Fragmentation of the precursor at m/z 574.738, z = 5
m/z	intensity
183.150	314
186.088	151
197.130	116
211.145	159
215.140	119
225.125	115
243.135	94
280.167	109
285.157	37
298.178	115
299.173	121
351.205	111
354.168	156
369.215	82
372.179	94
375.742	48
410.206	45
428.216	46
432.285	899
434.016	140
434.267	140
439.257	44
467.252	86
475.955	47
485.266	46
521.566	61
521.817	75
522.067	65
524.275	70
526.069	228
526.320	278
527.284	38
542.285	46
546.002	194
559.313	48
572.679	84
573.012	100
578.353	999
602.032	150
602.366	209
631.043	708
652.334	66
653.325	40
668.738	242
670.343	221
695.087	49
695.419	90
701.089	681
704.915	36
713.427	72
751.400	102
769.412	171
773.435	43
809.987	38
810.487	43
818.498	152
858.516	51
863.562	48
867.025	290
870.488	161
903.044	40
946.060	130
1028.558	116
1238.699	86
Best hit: ELELGQVPLSAPPLPPRPDLPPRKPR (very strong)
Modifications: none
Chemical formula: C131H217N37O35
Calculated mass: 2868.6338 Da
Bond coverage: 14 of 25
From protein: E3 ubiquitin-protein ligase CBL-C (CBLC, Q9ULV8)
Location: 423-448
Species: Homo sapiens
Observed mass: 2868.654 Da
Order not fixed by the main ion series: E1-L2, P13-L14, P15-D19, P21-R26
Matched peaks: 183.15 -> int(PL-CO), 186.09 -> int(GQ), 197.13 -> int(VP), 211.15 -> int(PL), 215.14 -> a2, 225.13 -> b2-H2O, 243.14 -> b2, 280.17 -> int(PLS-H2O), 285.16 -> int(GQV), 298.18 -> int(PLS), 299.17 -> int(LGQ), 354.17 -> b3-H2O, 369.22 -> int(PLSA), 372.18 -> b3, 375.74 -> y6++, 428.22 -> int(ELGQ), 432.29 -> y7++, 467.25 -> b4-H2O, 475.96 -> y12+++, 485.27 -> b4, 524.28 -> b5-H2O, 542.29 -> b5, 546.00 -> y14+++, 578.35 -> y15+++, 602.03 -> y16+++, 602.37 -> y16+++ iso1, 631.04 -> y17+++, 652.33 -> b6-H2O, 668.74 -> y18+++, 670.34 -> b6, 701.09 -> y19+++, 704.92 -> y12-NH3++, 713.43 -> y12++, 751.40 -> b7-H2O, 769.41 -> b7, 809.99 -> y14-NH3++, 810.49 -> y14-NH3++ iso1, 818.50 -> y14++, 858.52 -> y15-NH3++, 863.56 -> y7, 867.03 -> y15++, 946.06 -> y17++

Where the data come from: The sample originates from Homo sapiens. Digestion enzyme: trypsin. These are HCD spectra.